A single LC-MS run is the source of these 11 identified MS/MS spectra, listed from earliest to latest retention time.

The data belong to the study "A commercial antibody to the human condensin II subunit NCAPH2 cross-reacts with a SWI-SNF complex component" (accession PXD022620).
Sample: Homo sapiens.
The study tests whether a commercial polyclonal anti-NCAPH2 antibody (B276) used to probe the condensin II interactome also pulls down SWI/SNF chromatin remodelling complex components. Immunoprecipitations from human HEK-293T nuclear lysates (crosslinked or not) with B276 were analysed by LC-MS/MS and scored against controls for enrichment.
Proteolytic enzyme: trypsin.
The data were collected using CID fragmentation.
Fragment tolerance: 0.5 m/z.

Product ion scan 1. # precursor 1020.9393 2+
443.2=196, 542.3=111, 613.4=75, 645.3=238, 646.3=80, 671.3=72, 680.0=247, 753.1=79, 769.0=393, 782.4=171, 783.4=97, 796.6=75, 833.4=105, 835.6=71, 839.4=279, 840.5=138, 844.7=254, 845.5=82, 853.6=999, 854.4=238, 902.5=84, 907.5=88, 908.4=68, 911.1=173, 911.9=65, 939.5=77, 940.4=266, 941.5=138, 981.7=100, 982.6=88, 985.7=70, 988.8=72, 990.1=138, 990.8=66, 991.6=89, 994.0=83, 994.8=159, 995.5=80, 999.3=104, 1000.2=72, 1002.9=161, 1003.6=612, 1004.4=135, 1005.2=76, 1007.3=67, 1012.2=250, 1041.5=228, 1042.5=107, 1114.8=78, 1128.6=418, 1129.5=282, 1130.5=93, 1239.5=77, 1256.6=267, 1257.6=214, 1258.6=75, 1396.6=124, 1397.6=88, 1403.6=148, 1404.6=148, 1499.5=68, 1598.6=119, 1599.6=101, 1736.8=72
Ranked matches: {"YGDGGSTFQSTTGHCVHMR": "high"}
Protein's organism: Homo sapiens
Measured neutral mass: 2039.864 Da
Fragment annotation: [(443.2, "y3"), (542.3, "y4"), (645.3, "y5"), (646.3, "y5 isotope"), (753.1, "y13 2+"), (782.4, "y6"), (783.4, "y6 isotope"), (796.6, "y14 2+"), (839.4, "y7"), (840.5, "y7 isotope"), (853.6, "y16 2+"), (911.1, "y17 2+"), (939.5, "y18 2+"), (940.4, "y8"), (941.5, "y8 isotope"), (1012.2, "parent-H2O 2+"), (1041.5, "y9"), (1042.5, "y9 isotope"), (1128.6, "y10"), (1129.5, "y10 isotope"), (1239.5, "y11-NH3"), (1256.6, "y11"), (1257.6, "y11 isotope"), (1396.6, "b14"), (1397.6, "b14 isotope"), (1403.6, "y12"), (1404.6, "y12 isotope"), (1499.5, "b15"), (1598.6, "b16"), (1599.6, "b16 isotope")]

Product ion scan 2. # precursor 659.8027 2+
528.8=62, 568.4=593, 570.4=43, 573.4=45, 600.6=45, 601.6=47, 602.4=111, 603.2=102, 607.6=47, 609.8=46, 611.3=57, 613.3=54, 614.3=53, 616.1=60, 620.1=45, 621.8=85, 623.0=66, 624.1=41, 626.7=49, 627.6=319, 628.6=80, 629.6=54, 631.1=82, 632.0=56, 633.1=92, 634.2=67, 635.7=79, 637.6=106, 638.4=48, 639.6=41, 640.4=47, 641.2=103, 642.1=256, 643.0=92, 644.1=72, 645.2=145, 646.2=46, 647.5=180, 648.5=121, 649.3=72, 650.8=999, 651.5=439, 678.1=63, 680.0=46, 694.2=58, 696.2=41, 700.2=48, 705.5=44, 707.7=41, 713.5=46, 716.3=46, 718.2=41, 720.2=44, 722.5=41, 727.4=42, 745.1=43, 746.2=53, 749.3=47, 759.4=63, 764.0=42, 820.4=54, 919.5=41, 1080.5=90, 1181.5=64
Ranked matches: {"HTDTDVLEACSK": "high"}
Protein's organism: Homo sapiens
Measured neutral mass: 1317.591 Da
Fragment annotation: [(570.4, "b5"), (641.2, "a6"), (650.8, "parent-H2O 2+"), (749.3, "y7"), (1080.5, "y10"), (1181.5, "y11")]

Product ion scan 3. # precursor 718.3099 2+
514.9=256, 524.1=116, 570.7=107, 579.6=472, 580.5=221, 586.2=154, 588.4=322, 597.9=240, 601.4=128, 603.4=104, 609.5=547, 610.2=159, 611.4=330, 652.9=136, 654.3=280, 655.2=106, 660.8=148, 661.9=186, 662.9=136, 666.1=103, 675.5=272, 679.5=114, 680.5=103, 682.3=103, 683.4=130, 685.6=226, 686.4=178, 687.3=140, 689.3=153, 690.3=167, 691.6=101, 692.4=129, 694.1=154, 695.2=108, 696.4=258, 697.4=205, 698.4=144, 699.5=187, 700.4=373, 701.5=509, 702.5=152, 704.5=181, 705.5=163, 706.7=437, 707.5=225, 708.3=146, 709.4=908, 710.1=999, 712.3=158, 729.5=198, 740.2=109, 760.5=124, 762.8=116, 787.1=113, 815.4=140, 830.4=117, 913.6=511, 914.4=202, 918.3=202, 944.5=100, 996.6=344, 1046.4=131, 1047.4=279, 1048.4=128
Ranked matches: {"LFQECCPHSTDR": "high"}
Protein's organism: Homo sapiens
Measured neutral mass: 1434.605 Da
Fragment annotation: [(588.4, "y10 2+"), (709.4, "parent-H2O 2+"), (710.1, "parent-NH3 2+"), (712.3, "y6"), (815.4, "y7"), (918.3, "y8"), (1047.4, "y9"), (1048.4, "y9 isotope")]

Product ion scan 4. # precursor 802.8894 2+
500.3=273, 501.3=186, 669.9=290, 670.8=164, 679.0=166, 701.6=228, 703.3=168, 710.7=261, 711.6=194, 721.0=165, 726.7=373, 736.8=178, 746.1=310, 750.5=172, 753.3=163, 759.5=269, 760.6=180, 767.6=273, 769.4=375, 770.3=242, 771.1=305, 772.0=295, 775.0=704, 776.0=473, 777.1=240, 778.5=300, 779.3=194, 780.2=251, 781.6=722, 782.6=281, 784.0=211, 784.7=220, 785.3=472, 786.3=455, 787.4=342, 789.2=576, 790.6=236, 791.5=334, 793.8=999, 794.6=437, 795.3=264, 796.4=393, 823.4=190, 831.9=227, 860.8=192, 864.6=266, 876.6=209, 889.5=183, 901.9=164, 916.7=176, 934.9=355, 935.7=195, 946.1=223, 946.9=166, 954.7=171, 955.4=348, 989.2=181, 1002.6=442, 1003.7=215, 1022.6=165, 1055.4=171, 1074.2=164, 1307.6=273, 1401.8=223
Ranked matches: {"SPLGGGGGSGASSQAACLK": "high"}
Protein's organism: Homo sapiens
Measured neutral mass: 1603.764 Da
Fragment annotation: [(703.3, "y7-NH3"), (759.5, "y18 2+"), (793.8, "parent-H2O 2+"), (1022.6, "y11"), (1307.6, "y16")]

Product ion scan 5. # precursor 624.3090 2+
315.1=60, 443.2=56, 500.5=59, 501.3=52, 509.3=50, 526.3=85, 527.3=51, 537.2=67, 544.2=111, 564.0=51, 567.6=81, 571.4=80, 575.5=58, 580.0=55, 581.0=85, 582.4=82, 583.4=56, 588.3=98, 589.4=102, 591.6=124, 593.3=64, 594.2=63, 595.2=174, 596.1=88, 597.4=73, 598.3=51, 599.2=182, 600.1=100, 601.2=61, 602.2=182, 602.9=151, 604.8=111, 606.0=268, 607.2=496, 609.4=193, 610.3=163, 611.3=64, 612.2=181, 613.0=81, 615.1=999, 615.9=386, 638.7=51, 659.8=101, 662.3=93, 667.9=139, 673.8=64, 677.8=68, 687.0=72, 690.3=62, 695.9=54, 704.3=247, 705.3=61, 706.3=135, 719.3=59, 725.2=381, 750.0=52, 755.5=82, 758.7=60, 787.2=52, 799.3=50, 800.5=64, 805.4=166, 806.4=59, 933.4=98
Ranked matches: {"SGGLQTPECLSR": "high"}
Protein's organism: Homo sapiens
Measured neutral mass: 1246.603 Da
Fragment annotation: [(315.1, "b4"), (443.2, "b5"), (526.3, "b6-H2O"), (544.2, "b6"), (581.0, "y11 2+"), (607.2, "y5"), (615.1, "parent-H2O 2+"), (704.3, "y6"), (705.3, "y6 isotope"), (805.4, "y7"), (806.4, "y7 isotope"), (933.4, "y8")]

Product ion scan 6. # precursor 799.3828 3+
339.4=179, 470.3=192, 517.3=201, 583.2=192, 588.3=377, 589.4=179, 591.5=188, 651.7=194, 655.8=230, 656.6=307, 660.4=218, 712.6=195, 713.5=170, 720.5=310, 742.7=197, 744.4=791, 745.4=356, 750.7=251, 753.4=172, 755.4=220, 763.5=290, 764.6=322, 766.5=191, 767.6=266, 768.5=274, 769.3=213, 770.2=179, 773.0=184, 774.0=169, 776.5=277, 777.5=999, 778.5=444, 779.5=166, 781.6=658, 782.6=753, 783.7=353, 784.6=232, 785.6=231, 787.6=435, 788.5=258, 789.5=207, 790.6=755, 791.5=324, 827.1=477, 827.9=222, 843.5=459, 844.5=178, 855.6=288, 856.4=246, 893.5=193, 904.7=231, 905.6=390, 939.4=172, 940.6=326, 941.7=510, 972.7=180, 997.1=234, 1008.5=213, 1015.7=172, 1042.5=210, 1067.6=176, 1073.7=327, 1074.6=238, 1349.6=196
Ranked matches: {"HIDCAHVYQNENEVGVAIQEK": "high"}
Protein's organism: Homo sapiens
Measured neutral mass: 2395.127 Da
Fragment annotation: [(339.4, "b6 2+"), (470.3, "b8 2+"), (517.3, "y4"), (588.3, "y5"), (589.4, "y5 isotope"), (591.5, "b10 2+"), (655.8, "b11 2+"), (744.4, "y7"), (745.4, "y7 isotope"), (768.5, "b13-H2O 2+"), (776.5, "b7"), (777.5, "b13 2+"), (827.1, "b14 2+"), (843.5, "y8"), (844.5, "y8 isotope"), (855.6, "b15 2+"), (939.4, "b8"), (940.6, "b17 2+"), (972.7, "y9"), (997.1, "b18 2+"), (1067.6, "b9"), (1073.7, "y19 2+")]

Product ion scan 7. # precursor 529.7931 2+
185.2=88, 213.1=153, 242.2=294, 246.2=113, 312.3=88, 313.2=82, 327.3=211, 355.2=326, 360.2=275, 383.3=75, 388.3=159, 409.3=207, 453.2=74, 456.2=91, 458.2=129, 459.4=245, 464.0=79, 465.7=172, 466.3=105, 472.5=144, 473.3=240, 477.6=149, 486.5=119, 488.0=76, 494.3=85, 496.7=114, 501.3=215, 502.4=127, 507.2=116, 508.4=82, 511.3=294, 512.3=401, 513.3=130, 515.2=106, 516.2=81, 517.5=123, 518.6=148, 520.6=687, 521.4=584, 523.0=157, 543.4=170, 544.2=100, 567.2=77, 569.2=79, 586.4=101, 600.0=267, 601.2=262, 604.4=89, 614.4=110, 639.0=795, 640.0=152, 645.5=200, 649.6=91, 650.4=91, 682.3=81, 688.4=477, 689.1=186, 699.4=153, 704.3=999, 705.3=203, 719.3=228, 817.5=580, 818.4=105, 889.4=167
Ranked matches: {"AGIICQLNAR": "high"}
Protein's organism: Homo sapiens
Measured neutral mass: 1057.572 Da
Fragment annotation: [(242.2, "b3"), (246.2, "y2"), (327.3, "a4"), (355.2, "b4"), (360.2, "y3"), (409.3, "y7 2+"), (456.2, "y4-NH3"), (458.2, "b5"), (473.3, "y4"), (494.3, "y9 2+"), (520.6, "parent-H2O 2+"), (569.2, "b6-NH3"), (586.4, "b6"), (601.2, "y5"), (682.3, "b7-NH3"), (699.4, "b7"), (704.3, "y6"), (705.3, "y6 isotope"), (817.5, "y7"), (818.4, "y7 isotope")]

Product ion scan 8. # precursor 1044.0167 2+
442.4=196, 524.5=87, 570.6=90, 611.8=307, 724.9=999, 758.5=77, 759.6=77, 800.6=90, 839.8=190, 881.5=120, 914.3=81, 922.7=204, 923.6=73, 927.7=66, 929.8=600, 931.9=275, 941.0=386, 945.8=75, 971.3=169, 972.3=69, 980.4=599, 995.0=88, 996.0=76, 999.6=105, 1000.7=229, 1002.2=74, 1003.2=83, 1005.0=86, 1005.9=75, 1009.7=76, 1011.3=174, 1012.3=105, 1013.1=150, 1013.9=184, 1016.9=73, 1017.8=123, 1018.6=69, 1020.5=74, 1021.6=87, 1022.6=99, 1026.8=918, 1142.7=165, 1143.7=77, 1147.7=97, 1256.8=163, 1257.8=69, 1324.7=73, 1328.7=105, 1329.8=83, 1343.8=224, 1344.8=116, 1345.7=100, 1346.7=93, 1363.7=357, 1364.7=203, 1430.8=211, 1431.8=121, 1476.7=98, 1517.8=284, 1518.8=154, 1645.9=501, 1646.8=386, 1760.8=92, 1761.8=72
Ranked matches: {"KPTDGASSSNCVTDISHLVR": "high"}
Protein's organism: Homo sapiens
Measured neutral mass: 2086.019 Da
Fragment annotation: [(442.4, "b4"), (524.5, "y4"), (570.6, "b6"), (611.8, "y5"), (724.9, "y6"), (759.6, "y14 2+"), (839.8, "y7"), (922.7, "y8-H2O or y18-H2O 2+"), (927.7, "b10-H2O"), (941.0, "y8"), (945.8, "b10"), (971.3, "y19-H2O 2+"), (980.4, "y19 2+"), (1020.5, "a11"), (1021.6, "y9-H2O"), (1022.6, "y9-NH3"), (1142.7, "y10"), (1143.7, "y10 isotope"), (1147.7, "b12"), (1256.8, "y11"), (1257.8, "y11 isotope"), (1343.8, "y12"), (1344.8, "y12 isotope"), (1363.7, "b14"), (1364.7, "b14 isotope"), (1430.8, "y13"), (1431.8, "y13 isotope"), (1476.7, "b15"), (1517.8, "y14"), (1518.8, "y14 isotope"), (1645.9, "y16"), (1646.8, "y16 isotope"), (1760.8, "y17"), (1761.8, "y17 isotope")]

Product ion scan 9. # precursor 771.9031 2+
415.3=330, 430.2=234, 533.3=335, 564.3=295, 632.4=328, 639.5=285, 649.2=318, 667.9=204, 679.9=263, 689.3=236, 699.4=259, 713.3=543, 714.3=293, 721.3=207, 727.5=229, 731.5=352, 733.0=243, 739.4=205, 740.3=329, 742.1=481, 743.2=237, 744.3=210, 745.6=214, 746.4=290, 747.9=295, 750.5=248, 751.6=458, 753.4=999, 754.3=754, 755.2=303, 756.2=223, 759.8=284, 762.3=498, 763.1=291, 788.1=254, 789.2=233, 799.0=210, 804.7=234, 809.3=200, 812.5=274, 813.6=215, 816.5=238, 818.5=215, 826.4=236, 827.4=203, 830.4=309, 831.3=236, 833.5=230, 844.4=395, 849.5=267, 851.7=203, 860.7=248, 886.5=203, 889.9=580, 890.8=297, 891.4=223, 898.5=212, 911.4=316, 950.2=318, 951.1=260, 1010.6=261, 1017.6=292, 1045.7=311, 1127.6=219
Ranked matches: {"ALQEGAEIVVCTPGR": "high"}
Protein's organism: Homo sapiens
Measured neutral mass: 1541.792 Da
Fragment annotation: [(430.2, "y4"), (533.3, "y5"), (632.4, "y6"), (679.9, "y13 2+"), (699.4, "b7"), (731.5, "y7"), (812.5, "b8"), (844.4, "y8"), (911.4, "b9"), (1010.6, "b10")]

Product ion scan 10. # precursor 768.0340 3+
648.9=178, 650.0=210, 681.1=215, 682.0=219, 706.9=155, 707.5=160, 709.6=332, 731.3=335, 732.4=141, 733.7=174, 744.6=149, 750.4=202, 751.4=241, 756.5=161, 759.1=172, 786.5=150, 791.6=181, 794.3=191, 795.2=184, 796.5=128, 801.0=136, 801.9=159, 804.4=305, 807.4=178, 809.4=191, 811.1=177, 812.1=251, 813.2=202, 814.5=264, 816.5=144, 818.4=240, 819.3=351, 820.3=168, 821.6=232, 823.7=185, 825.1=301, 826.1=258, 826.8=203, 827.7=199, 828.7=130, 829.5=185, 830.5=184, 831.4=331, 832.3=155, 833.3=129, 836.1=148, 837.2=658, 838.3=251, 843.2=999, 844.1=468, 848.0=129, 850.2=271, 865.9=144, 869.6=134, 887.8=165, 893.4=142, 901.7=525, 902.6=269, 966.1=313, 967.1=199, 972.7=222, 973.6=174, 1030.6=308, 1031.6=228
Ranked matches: {"EIEEEMENPEMVDLPEKLK": "high"}
Calculated mass: 2301.0756 Da
Matched intensity: 17%
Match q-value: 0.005
Protein's organism: Homo sapiens
Measured neutral mass: 2301.080 Da
Fragment annotation: [(650.0, "y11 2+"), (706.9, "y12 2+"), (731.3, "b12 2+"), (837.2, "y14 2+"), (901.7, "y15 2+"), (966.1, "y16 2+"), (1030.6, "y17 2+")]

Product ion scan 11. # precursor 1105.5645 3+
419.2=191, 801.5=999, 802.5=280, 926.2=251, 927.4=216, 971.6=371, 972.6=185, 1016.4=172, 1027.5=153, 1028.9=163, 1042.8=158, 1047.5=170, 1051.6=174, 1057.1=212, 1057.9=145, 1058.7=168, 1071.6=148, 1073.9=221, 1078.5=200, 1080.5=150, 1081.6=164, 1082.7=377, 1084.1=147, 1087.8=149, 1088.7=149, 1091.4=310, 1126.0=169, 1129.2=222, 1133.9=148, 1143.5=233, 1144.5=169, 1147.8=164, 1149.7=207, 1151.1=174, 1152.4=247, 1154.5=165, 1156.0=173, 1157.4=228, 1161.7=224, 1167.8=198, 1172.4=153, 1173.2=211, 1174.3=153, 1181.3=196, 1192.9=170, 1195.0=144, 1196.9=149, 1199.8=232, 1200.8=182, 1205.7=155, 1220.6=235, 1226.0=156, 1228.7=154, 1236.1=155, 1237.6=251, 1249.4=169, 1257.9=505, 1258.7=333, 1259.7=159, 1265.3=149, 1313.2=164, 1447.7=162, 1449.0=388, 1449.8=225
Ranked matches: {"QAVKVPFALFESFPEDFYVEGLPEGVPFR": "high"}
Calculated mass: 3313.6700 Da
Matched intensity: 31%
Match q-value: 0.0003
Protein's organism: Homo sapiens
Measured neutral mass: 3313.672 Da
Fragment annotation: [(419.2, "y3"), (801.5, "y7"), (802.5, "y7 isotope"), (926.2, "y16 2+"), (971.6, "y9"), (972.6, "y9 isotope"), (1058.7, "b18 2+"), (1181.3, "y20 2+"), (1199.8, "y11"), (1200.8, "y11 isotope"), (1237.6, "y21 2+"), (1257.9, "b22 2+"), (1449.0, "b26 2+")]